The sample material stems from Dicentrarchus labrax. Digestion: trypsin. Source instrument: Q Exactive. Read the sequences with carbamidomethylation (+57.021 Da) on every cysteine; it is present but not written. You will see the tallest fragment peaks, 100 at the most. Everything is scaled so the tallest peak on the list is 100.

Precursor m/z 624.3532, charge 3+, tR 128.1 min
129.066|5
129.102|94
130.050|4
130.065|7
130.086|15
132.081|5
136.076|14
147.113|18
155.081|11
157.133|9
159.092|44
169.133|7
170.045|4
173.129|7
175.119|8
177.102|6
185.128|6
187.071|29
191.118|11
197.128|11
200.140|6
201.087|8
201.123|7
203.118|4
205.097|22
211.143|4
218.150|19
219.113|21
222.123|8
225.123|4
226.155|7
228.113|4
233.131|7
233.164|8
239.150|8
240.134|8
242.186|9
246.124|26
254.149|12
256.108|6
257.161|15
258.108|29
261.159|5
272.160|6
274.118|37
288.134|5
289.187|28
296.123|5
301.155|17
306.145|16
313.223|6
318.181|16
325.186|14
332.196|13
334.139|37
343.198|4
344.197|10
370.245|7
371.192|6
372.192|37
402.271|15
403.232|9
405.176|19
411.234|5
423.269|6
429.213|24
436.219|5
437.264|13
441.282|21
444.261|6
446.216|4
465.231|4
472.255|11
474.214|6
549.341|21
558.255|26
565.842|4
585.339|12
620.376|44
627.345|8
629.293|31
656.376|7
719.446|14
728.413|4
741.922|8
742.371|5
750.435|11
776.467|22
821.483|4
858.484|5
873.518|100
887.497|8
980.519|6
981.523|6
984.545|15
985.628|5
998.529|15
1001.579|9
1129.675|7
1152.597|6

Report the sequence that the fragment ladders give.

The precursor ion at m/z 624.3532 carries charge 3+, so its neutral mass is 1870.038 Da.

y series, C-terminal residue first, counted from water plus a proton (19.018):
y1 147.113: +128.095 = K
y2 218.150: +71.037 = A
y3 289.187: +71.037 = A
y4 402.271: +113.084 = L/I
y5 549.341: +147.070 = F
y6 620.376: +71.035 = A
y7 719.446: +99.070 = V
y8 776.467: +57.021 = G
y9 873.518: +97.051 = P
y10 1001.579: +128.061 = Q
y11 1129.675: +128.096 = K
From: last y ion; to: whole peptide (MH+); difference: 741.37 = residues left unassigned

b series read N-terminus first; origin at a proton (1.007):
b(n) 225.123: +224.116 = residues left unassigned
b(n) 372.192: +147.069 = F
b(n) 429.213: +57.021 = G
b(n) 558.255: +129.042 = E
b(n) 629.293: +71.038 = A
b(n) 742.371: +113.078 = L/I
b(n) 998.529: +256.158 = a gap that fits K + Q (order open)
b(n) 1152.597: +154.068 = a gap that fits G + P (order open)

From these steps alone: <gap 224.116>FGEALKQPGVAFLAAK. L = Leu or Ile.

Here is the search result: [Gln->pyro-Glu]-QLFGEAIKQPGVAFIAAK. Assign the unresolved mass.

224.116: [Gln->pyro-Glu]-QL, 224.116 by calculation
Calculated mass 1870.035 Da; observed 1870.038 Da.

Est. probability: 0.99
Ion assignments:
* 147.113 = y1
* 218.150 = y2
* 289.187 = y3
* 402.271 = y4
* 549.341 = y5
* 620.376 = y6
* 719.446 = y7
* 776.467 = y8
* 873.518 = y9
* 437.264 = y9 2+
* 1001.579 = y10
* 1129.675 = y11
* 750.435 = y15 2+
* 225.123 = b2
* 372.192 = b3
* 429.213 = b4
* 558.255 = b5
* 629.293 = b6
* 742.371 = b7
* 998.529 = b9
* 1152.597 = b11
* 129.102 = y1-H2O
* 130.086 = y1-NH3
* 200.140 = y2-H2O
* 201.123 = y2-NH3
* 272.160 = y3-NH3
* 984.545 = y10-NH3
* 741.922 = y15-NH3 2+
* 980.519 = b9-H2O
* 197.128 = a2
* 344.197 = a3
* 155.081 = int(PG)
* 157.133 = int(AI-CO)
* 177.102 = int(FG-CO)
* 185.128 = int(AI)
* 187.071 = int(GE)
* 191.118 = int(AF-CO)
* 201.087 = int(EA)
* 205.097 = int(FG)
* 219.113 = int(AF)
* 233.164 = int(LF-CO)
* 242.186 = int(IK)
* 254.149 = int(PGV)
* 257.161 = int(KQ)
* 258.108 = int(GEA)
* 261.159 = int(LF)
* 313.223 = int(AIK)
* 318.181 = int(LFG)
* 325.186 = int(PGVA)
* 332.196 = int(AFI)
* 334.139 = int(FGE)
* 370.245 = int(IKQ)
* 371.192 = int(GEAI)
* 403.232 = int(AFIA)
* 405.176 = int(FGEA)
* 411.234 = int(KQPG)
* 441.282 = int(AIKQ)
* 472.255 = int(PGVAF)
* 585.339 = int(PGVAFI)
* 981.523 = b9-H2O isotope